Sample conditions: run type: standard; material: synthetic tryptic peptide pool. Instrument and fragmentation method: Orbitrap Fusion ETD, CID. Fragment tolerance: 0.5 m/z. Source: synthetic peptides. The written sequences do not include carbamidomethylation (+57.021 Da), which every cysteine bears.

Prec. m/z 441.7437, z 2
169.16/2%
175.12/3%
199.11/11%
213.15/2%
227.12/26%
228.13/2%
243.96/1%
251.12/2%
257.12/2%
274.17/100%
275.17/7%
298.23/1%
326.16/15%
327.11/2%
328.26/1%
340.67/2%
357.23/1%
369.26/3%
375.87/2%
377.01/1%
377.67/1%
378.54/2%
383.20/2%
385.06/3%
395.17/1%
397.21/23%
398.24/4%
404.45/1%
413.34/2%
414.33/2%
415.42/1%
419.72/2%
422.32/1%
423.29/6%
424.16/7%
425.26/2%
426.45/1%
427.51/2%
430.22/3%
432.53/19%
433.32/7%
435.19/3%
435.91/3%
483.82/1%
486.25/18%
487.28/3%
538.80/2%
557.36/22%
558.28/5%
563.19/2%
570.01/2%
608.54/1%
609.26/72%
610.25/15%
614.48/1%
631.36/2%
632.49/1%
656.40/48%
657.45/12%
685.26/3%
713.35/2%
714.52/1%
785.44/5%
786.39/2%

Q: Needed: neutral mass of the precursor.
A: From (m/z − 1.00728) × 2 we get 881.473 Da.

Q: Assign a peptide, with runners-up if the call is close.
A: PEVAPDVR (0.90)

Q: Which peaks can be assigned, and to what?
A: y1 = 175.12 | a2 = 199.11 | b2 = 227.12 | y2 = 274.17 | b3 = 326.16 | a4 = 369.26 | b4 = 397.21 | b4 13C = 398.24 | p-H2O(2+) = 432.53 | y4 = 486.25 | y4 13C = 487.28 | y5 = 557.36 | y5 13C = 558.28 | b6 = 609.26 | b6 13C = 610.25 | y6 = 656.40 | y6 13C = 657.45 | y7 = 785.44 | y7 13C = 786.39

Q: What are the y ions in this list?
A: y1, y2, y4, y5, y6 and y7.